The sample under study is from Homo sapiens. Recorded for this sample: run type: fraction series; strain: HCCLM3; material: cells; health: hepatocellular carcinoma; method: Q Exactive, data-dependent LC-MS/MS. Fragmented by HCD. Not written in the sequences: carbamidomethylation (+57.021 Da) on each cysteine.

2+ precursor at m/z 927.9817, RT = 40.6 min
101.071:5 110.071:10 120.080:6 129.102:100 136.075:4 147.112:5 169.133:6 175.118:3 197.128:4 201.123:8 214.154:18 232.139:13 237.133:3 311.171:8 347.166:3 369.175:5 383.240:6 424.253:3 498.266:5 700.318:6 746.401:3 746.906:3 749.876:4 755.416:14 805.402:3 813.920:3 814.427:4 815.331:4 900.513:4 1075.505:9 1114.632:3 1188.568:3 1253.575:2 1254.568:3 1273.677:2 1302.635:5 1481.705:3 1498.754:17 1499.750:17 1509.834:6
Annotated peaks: 147.11 -> y1 | 383.24 -> y3 | 498.27 -> y4 | 700.32 -> y6 | 1075.51 -> y9 | 1188.57 -> y10 | 1302.64 -> y11 | 1498.75 -> y13 | 749.88 -> y13^2 | 813.92 -> y14^2 | 805.40 -> b14^2 | 129.10 -> y1-18 | 1481.71 -> y13-17 | 201.12 -> a2 | 311.17 -> int PVN | 424.25 -> int PVNI | 110.07 -> imm H | 120.08 -> imm F | 814.43 -> y14^2 isotope | 1499.75 -> y13 isotope
Peptide call: DLKPVNIFLDSDDHVK - 0.99
Error: -1.9 ppm
Protein: eIF-2-alpha kinase GCN2 (EIF2AK4, Q9P2K8)
Protein's organism: Homo sapiens
Observed mass: 1853.949 Da